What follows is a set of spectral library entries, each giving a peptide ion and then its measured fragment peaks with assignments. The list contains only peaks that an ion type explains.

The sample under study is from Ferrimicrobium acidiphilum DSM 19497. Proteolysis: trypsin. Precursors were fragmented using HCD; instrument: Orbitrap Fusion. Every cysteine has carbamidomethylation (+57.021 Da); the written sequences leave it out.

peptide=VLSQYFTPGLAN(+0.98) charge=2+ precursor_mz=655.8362
120.081  320 [imm F]
134.044  377 [y1]
205.083  597 [y2]
213.160  403 [b2]
268.166  425 [internal-PGL]
472.239  999 [y5]
573.290  491 [y6]
821.428  522 [b7-H2O]
993.512  473 [b9]
Chance of being right: 0.99

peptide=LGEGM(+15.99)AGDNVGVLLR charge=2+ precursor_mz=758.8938
171.112  71 [b2]
175.118  125 [y1]
187.073  59 [internal-GE]
205.063  67 [internal-GM(+15.99)]
288.204  91 [y2]
401.287  316 [y3]
440.212  126 [b5-CH4SO]
511.256  79 [b6-CH4SO]
557.379  524 [y5]
656.452  143 [y6]
702.353  99 [y14^2]
726.899  337 [prec-CH4SO^2]
749.896  120 [prec-H2O^2]
750.384  68 [prec-NH3^2]
770.488  280 [y7]
885.519  213 [y8]
942.539  999 [y9]
1013.576  898 [y10]
1153.634  166 [y12-CH4SO]
1160.602  85 [y11]
1217.637  196 [y12]
Chance of being right: 0.99

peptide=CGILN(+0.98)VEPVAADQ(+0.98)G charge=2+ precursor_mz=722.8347
187.071  502 [y2-H2O]
205.083  157 [y2]
245.077  703 [internal-DQ(+0.98)]
258.108  184 [internal-AAD]
320.108  195 [y3]
331.145  420 [b3]
387.151  160 [internal-AADQ(+0.98)]
444.169  175 [y5-H2O]
444.228  167 [b4]
559.258  341 [b5]
583.274  200 [internal-PVAADQ(+0.98)]
658.311  798 [b6]
759.373  169 [a7]
787.372  999 [b7]
983.498  610 [b9]
1054.544  255 [b10]
1125.556  198 [b11]
Chance of being right: 0.99

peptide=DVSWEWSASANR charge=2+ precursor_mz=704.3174
159.092  215 [imm W]
175.119  48 [y1]
187.107  254 [a2]
215.103  152 [b2]
246.124  82 [internal-SW-CO]
274.119  198 [internal-SW]
284.124  39 [b3-H2O]
289.162  38 [y2]
302.134  97 [b3]
316.129  86 [internal-WE]
360.199  73 [y3]
403.161  126 [internal-SWE]
447.231  188 [y4]
470.204  102 [b4-H2O]
488.212  36 [b4]
518.269  195 [y5]
553.755  34 [y9^2]
597.277  54 [y10^2]
599.248  54 [b5-H2O]
605.301  545 [y6]
617.258  85 [b5]
791.380  999 [y7]
803.332  35 [b6]
902.411  74 [y8-H2O]
920.422  875 [y8]
1106.505  263 [y9]
1193.532  438 [y10]
Chance of being right: 0.99